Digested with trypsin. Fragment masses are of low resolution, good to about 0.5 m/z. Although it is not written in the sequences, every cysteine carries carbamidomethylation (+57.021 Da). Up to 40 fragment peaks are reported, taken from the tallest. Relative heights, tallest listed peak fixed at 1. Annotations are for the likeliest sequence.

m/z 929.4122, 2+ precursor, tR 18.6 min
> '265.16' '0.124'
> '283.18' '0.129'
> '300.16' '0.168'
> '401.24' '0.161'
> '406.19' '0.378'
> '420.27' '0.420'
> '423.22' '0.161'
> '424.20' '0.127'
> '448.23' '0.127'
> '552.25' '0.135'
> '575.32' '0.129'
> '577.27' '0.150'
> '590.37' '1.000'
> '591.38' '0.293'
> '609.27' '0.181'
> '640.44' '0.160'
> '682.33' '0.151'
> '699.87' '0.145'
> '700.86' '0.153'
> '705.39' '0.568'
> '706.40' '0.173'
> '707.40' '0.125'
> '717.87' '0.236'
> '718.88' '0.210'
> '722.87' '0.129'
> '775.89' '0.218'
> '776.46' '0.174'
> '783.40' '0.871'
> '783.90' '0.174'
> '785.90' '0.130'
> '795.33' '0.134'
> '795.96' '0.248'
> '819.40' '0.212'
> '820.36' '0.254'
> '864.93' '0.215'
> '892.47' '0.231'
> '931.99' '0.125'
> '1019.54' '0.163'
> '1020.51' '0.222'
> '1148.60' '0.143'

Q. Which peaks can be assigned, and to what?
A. a2 265.16, b3-H2O 406.19, y3 420.27, b3 424.20, b4 552.25, y5 590.37, y5+i 591.38, b5 609.27, a6 682.33, y6 705.39, y6+i 706.40, y12(2+) 717.87, y13(2+) 783.40, b7-H2O 820.36, y14(2+) 864.93, y8 1020.51, y9 1148.60

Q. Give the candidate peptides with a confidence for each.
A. {"EYMQGTQEWDGLCLK": 0.99}